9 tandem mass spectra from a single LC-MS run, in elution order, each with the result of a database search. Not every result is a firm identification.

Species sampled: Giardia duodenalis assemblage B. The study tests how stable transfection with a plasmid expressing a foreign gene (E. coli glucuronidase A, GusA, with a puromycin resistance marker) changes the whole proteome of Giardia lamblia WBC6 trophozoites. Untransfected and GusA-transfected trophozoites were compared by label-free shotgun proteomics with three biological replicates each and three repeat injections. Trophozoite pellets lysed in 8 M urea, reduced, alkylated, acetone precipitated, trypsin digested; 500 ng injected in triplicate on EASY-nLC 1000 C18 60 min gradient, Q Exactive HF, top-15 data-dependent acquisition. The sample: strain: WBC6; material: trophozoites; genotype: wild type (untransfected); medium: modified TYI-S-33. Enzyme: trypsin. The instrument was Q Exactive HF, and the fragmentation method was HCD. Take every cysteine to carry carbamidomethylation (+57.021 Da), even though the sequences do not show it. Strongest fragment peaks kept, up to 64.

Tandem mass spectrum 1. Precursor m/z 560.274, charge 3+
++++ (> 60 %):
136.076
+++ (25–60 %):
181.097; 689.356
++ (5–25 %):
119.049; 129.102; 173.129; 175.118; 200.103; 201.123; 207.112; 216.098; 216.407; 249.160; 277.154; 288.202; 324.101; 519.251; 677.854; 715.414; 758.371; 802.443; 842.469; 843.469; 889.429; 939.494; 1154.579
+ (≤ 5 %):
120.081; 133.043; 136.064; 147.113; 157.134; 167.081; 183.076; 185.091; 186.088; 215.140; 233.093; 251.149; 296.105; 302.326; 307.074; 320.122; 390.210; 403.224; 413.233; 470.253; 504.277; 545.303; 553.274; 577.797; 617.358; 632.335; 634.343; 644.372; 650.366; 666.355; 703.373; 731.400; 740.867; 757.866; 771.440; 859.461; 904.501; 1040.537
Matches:
1. YCSINTHLGLEQSR via the M+1 peak | very high
Modifications: only the fixed ones
Intensity explained: 52%
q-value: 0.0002
Observed mass: 1677.800 Da (M+1 peak)
Interpreted peaks:
| m/z | ion |
|---|---|
| 136.076 | Imm-Y |
| 689.356 | y_6 |
| 802.443 | y_7 |
| 173.129 | SI-CO internal |
| 175.118 | y_1 |
| 939.494 | y_8 |
| 677.854 | y_12²⁺ |
| 216.098 | NT internal |
| 201.123 | SI internal |
| 519.251 | y_4 |
| 324.101 | b_2 |
| 758.371 | y_13²⁺ iso1 |
| 1154.579 | y_10 |
| 577.797 | y_10²⁺ |
| 757.866 | y_13²⁺ |
| 1040.537 | y_9 |
| 634.343 | y_11²⁺ |
| 390.210 | y_3 |
| 470.253 | y_8²⁺ |
| 133.043 | Imm-C(cam) |
| 296.105 | a_2 |
| 632.335 | y_5 |
| 251.149 | HL internal |

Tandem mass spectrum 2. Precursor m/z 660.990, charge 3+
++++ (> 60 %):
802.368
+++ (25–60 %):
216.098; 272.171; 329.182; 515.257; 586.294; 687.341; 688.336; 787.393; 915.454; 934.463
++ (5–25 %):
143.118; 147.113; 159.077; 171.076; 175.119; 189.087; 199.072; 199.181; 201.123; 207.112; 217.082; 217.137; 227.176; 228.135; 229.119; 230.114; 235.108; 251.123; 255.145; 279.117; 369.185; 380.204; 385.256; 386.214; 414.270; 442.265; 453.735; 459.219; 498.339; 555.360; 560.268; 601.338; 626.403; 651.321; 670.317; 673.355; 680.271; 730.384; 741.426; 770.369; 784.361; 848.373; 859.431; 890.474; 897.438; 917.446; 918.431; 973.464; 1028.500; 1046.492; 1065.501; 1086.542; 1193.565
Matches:
1. TDTNKQVFMIDTAENPR via the M+1 peak | very high
Modifications: none
Intensity explained: 64%
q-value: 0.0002
Observed mass: 1979.948 Da (M+1 peak)
Interpreted peaks:
| m/z | ion |
|---|---|
| 802.368 | y_7 |
| 687.341 | y_6 |
| 915.454 | y_8 |
| 586.294 | y_5 |
| 787.393 | b_7 |
| 515.257 | y_4 |
| 934.463 | b_8 |
| 216.098 | TN internal |
| 272.171 | y_2 |
| 1065.501 | b_9 |
| 175.119 | y_1 |
| 386.214 | y_3 |
| 217.082 | b_2 |
| 1046.492 | y_9 |
| 255.145 | y_2-NH3 |
| 784.361 | y_7-H2O |
| 897.438 | y_8-H2O |
| 201.123 | ID-CO internal |
| 189.087 | a_2 |
| 670.317 | b_6-H2O |
| 369.185 | y_3-NH3 |
| 251.123 | FM-CO internal |
| 560.268 | b_5 |
| 199.072 | b_2-H2O |
| 770.369 | b_7-NH3 |
| 279.117 | FM internal |
| 228.135 | QV internal |
| 229.119 | ID internal |
| 459.219 | b_8-NH3²⁺ |
| 1193.565 | y_10 |

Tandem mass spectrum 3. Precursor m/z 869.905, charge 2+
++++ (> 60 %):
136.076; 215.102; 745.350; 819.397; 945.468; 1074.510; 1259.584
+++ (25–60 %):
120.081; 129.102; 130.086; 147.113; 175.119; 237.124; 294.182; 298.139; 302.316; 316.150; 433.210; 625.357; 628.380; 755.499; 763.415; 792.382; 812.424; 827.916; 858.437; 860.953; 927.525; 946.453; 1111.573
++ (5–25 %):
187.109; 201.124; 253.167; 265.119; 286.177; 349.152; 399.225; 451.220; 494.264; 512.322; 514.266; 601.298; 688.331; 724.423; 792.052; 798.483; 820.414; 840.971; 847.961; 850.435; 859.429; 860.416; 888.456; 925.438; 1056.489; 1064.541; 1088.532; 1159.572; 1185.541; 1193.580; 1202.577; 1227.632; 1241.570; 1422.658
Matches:
1. VDTYGQESLGSSGYFK via the M+1 peak | very high
Modifications: none
Intensity explained: 52%
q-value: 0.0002
Observed mass: 1737.795 Da (M+1 peak)
Interpreted peaks:
| m/z | ion |
|---|---|
| 1259.584 | y_12 |
| 136.076 | Imm-Y |
| 745.350 | y_7 |
| 945.468 | y_9 |
| 1074.510 | y_10 |
| 215.102 | b_2 |
| 316.150 | b_3 |
| 298.139 | b_3-H2O |
| 237.124 | TY-CO internal |
| 858.437 | y_8 |
| 120.081 | Imm-F |
| 147.113 | y_1 |
| 129.102 | y_1-H2O |
| 294.182 | y_2 |
| 130.086 | y_1-NH3 |
| 1422.658 | y_13 |
| 688.331 | y_6 |
| 601.298 | y_5 |
| 514.266 | y_4 |
| 1202.577 | y_11 |
| 265.119 | TY internal |
| 1185.541 | y_11-NH3 |
| 187.109 | a_2 |
| 349.152 | YGQ internal |
| 201.124 | SL internal |
| 1241.570 | y_12-H2O |

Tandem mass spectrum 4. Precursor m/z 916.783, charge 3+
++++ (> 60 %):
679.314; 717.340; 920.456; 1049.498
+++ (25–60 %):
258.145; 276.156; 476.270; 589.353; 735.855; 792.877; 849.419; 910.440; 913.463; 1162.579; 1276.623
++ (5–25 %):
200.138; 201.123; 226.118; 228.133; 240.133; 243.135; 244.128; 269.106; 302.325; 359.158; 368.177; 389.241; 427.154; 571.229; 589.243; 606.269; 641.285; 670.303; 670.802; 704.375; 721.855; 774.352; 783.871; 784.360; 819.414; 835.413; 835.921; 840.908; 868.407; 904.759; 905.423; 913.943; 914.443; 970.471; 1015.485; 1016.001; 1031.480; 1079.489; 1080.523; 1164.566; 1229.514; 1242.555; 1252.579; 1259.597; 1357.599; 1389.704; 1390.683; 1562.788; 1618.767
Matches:
1. KDDTEKPVGGTGGDLNLETDDLSIEK via the M+2 peak | very high
Modifications: none
Intensity explained: 80%
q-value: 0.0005
Observed mass: 2747.327 Da (M+2 peak)
Interpreted peaks:
| m/z | ion |
|---|---|
| 1049.498 | y_9 |
| 920.456 | y_8 |
| 679.314 | b_14²⁺ |
| 717.340 | b_6 |
| 1162.579 | y_10 |
| 1276.623 | y_11 |
| 792.877 | b_16²⁺ |
| 476.270 | y_4 |
| 276.156 | y_2 |
| 910.440 | prec-NH3³⁺ |
| 735.855 | b_15²⁺ |
| 849.419 | b_17²⁺ |
| 589.353 | y_5 |
| 258.145 | y_2-H2O |
| 913.463 | b_8 |
| 819.414 | y_7 |
| 359.158 | b_3 |
| 1031.480 | y_9-H2O |
| 589.243 | b_5 |
| 389.241 | y_3 |
| 1389.704 | y_12 |
| 228.133 | LN internal |
| 914.443 | b_18²⁺ iso1 |
| 784.360 | b_16-NH3²⁺ |
| 704.375 | y_6 |
| 1015.485 | y_20²⁺ |
| 244.128 | b_2 |
| 1079.489 | b_21²⁺ |
| 670.802 | b_14-NH3²⁺ |
| 840.908 | b_17-NH3²⁺ |
| 200.138 | LN-CO internal |
| 1259.597 | y_11-NH3 |
| 913.943 | b_18²⁺ |
| 243.135 | LE internal |
| 905.423 | b_18-NH3²⁺ |
| 201.123 | LS internal |
| 1618.767 | y_15 |
| 571.229 | b_5-H2O |
| 970.471 | b_9 |
| 783.871 | b_16-H2O²⁺ |
| 226.118 | b_2-H2O |
| 670.303 | b_14-H2O²⁺ |

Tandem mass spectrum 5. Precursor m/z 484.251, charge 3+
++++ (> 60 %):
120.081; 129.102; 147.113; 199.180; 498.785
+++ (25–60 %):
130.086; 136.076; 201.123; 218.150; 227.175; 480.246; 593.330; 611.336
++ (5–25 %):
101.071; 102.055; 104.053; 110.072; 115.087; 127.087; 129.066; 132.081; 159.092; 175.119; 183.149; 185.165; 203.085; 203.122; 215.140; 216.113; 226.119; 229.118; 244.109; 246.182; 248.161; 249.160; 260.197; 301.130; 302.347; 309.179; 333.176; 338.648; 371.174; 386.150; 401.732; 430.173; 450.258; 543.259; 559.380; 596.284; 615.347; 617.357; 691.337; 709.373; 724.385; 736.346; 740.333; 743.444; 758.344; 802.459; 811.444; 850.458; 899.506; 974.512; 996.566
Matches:
1. YHELSQVIFDAK via the M+1 peak | very high
Modifications: none
Intensity explained: 41%
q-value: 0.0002
Observed mass: 1449.731 Da (M+1 peak)
Interpreted peaks:
| m/z | ion |
|---|---|
| 129.102 | y_1-H2O |
| 120.081 | Imm-F |
| 147.113 | y_1 |
| 136.076 | Imm-Y |
| 130.086 | y_1-NH3 |
| 201.123 | y_2-NH3 |
| 218.150 | y_2 |
| 593.330 | y_5 |
| 480.246 | y_4 |
| 110.072 | Imm-H |
| 301.130 | b_2 |
| 430.173 | b_3 |
| 333.176 | y_3 |
| 758.344 | b_6 |
| 101.071 | Imm-Q |
| 102.055 | Imm-E |
| 543.259 | b_4 |
| 740.333 | b_6-H2O |

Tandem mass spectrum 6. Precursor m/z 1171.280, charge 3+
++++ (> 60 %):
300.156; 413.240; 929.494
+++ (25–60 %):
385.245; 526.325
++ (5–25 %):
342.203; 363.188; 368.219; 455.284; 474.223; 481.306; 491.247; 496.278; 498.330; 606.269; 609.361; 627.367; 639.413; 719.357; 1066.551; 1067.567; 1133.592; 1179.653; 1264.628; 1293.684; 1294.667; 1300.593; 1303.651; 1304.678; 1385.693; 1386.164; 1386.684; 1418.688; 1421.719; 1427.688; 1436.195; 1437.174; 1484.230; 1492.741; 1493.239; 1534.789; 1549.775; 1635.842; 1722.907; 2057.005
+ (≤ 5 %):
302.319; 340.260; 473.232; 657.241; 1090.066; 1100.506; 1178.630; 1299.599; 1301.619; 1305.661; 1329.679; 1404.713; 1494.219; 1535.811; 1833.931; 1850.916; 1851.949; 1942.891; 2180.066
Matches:
1. IADIIITNENFSSLQQSTLQNLHPILDQSEK via the M+2 peak | moderate
2. IADIIITNEN(+0.98)FSSLQQSTLQNLHPILDQSEK via the M+1 peak | very low
A deamidated peptide is hard to tell from a heavier isotope of the unmodified one.
Observed mass: 3510.818 Da (M+2 peak)
Interpreted peaks (best match):
| m/z | ion |
|---|---|
| 300.156 | b_3 |
| 413.240 | b_4 |
| 929.494 | y_8 |
| 526.325 | b_5 |
| 385.245 | a_4 |
| 1066.551 | y_9 |
| 491.247 | y_4 |
| 1493.239 | y_26²⁺ iso1 |
| 498.330 | a_5 |
| 719.357 | y_6 |
| 342.203 | DII internal |
| 606.269 | y_5 |
| 1293.684 | y_11 |
| 1436.195 | y_25²⁺ |
| 1722.907 | y_15 |
| 1492.741 | y_26²⁺ |
| 1179.653 | y_10 |
| 639.413 | b_6 |
| 1133.592 | y_20²⁺ |
| 1635.842 | y_14 |
| 1484.230 | y_26-NH3²⁺ |
| 1385.693 | y_24²⁺ |
| 1421.719 | y_12 |
| 1427.688 | y_25-NH3²⁺ |
| 363.188 | y_3 |
| 474.223 | y_4-NH3 |
| 455.284 | DIII internal |
| 1418.688 | b_13 |
| 340.260 | III internal |
| 473.232 | y_4-H2O |
| 1090.066 | y_19²⁺ |
| 1833.931 | y_16-NH3 |
| 1404.713 | y_12-NH3 |

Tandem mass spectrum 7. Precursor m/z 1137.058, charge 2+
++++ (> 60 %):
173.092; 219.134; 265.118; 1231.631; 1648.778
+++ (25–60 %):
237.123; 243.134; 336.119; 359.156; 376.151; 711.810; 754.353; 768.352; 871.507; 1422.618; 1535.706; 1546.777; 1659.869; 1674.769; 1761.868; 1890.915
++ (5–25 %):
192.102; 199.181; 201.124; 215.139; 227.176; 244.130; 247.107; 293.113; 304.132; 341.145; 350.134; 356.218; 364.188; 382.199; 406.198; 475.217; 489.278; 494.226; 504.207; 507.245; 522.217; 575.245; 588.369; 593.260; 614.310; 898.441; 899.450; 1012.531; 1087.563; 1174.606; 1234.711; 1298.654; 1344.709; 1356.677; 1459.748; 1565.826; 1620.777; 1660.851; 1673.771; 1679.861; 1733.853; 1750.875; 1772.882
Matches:
1. TAADYANSEDLRDIILEYTV via the M+1 peak | very high
Modifications: none
Intensity explained: 64%
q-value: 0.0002
Observed mass: 2272.101 Da (M+1 peak)
Interpreted peaks:
| m/z | ion |
|---|---|
| 265.118 | YT internal |
| 1648.778 | b_15 |
| 219.134 | y_2 |
| 173.092 | b_2 |
| 711.810 | b_13²⁺ |
| 1761.868 | b_16 |
| 243.134 | LE internal |
| 1535.706 | b_14 |
| 359.156 | b_4 |
| 1890.915 | b_17 |
| 237.123 | YT-CO internal |
| 1422.618 | b_13 |
| 768.352 | b_14²⁺ |
| 1679.861 | y_14 |
| 364.188 | y_3-H2O |
| 244.130 | b_3 |
| 382.199 | y_3 |
| 227.176 | II internal |
| 406.198 | LEY internal |
| 507.245 | LEYT internal |
| 522.217 | b_5 |
| 593.260 | b_6 |
| 504.207 | b_5-H2O |
| 201.124 | y_2-H2O |
| 575.245 | b_6-H2O |
| 1750.875 | y_15 |
| 215.139 | LE-CO internal |
| 1234.711 | y_10 |
| 199.181 | II-CO internal |
| 247.107 | YT-H2O internal |
| 350.134 | ADY internal |
| 1565.826 | y_13 |
| 341.145 | b_4-H2O |
| 1733.853 | y_15-NH3 |
| 293.113 | EY internal |
| 356.218 | ILE internal |
| 494.226 | a_5 |

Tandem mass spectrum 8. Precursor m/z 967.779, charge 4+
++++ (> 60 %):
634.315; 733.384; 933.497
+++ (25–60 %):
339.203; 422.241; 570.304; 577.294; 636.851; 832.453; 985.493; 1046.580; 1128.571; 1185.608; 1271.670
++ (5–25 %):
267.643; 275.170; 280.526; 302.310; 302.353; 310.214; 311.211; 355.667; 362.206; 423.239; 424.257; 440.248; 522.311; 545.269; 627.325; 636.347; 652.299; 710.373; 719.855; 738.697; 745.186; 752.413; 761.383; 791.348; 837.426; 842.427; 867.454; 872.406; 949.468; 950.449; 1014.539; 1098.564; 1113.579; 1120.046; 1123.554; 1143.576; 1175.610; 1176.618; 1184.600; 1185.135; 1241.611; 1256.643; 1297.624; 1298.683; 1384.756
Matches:
1. LIPIVNSLQDVFSAIGQDKTNIDLPQITVVGSQSAGK via the M+2 peak | moderate
2. LIPIVN(+0.98)SLQDVFSAIGQDKTNIDLPQITVVGSQSAGK via the M+1 peak | very low
A deamidated peptide is hard to tell from a heavier isotope of the unmodified one.
Observed mass: 3867.087 Da (M+2 peak)
Interpreted peaks (best match):
| m/z | ion |
|---|---|
| 733.384 | y_8 |
| 634.315 | y_7 |
| 933.497 | y_10 |
| 339.203 | LPQ internal |
| 1271.670 | y_13 |
| 1046.580 | y_11 |
| 832.453 | y_9 |
| 636.851 | y_13²⁺ iso1 |
| 577.294 | y_6 |
| 636.347 | y_13²⁺ |
| 362.206 | y_4 |
| 440.248 | PQIT internal |
| 1384.756 | y_14 |
| 1185.135 | y_23²⁺ |
| 310.214 | PIV internal |
| 1176.618 | y_23-NH3²⁺ |
| 424.257 | PIVN internal |
| 275.170 | y_3 |

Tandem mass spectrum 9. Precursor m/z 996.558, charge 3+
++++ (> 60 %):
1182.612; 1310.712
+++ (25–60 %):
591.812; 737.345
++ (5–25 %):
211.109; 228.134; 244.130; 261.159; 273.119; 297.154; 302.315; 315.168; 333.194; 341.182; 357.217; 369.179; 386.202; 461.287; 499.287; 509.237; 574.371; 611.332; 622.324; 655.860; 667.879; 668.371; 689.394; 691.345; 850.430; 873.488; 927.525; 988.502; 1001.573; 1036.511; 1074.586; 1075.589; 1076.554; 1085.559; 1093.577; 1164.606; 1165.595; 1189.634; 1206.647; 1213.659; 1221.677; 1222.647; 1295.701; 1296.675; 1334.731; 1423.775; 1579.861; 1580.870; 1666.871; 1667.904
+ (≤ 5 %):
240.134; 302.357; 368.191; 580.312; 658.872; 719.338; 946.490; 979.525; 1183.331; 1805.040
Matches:
1. INSALQTAFFLLSGVLPPDQAIDIWKK via the M+2 peak | very high
Modifications: none
Intensity explained: 37%
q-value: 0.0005
Observed mass: 2986.652 Da (M+2 peak)
Interpreted peaks:
| m/z | ion |
|---|---|
| 1310.712 | y_11 |
| 655.860 | y_11²⁺ |
| 228.134 | b_2 |
| 386.202 | b_4 |
| 1206.647 | b_11 |
| 1423.775 | y_12 |
| 1213.659 | y_10 |
| 315.168 | b_3 |
| 273.119 | NSA internal |
| 1093.577 | b_10 |
| 244.130 | SGV internal |
| 1580.870 | y_14 iso1 |
| 509.237 | PPDQA internal |
| 689.394 | y_5 |
| 461.287 | y_3 |
| 499.287 | b_5 |
| 574.371 | y_4 |
| 297.154 | b_3-H2O |
| 1189.634 | b_11-NH3 |
| 1579.861 | y_14 |
| 369.179 | b_4-NH3 |
| 1076.554 | b_10-NH3 |
| 211.109 | b_2-NH3 |
| 1001.573 | y_8 |
| 368.191 | b_4-H2O |
| 946.490 | b_9 |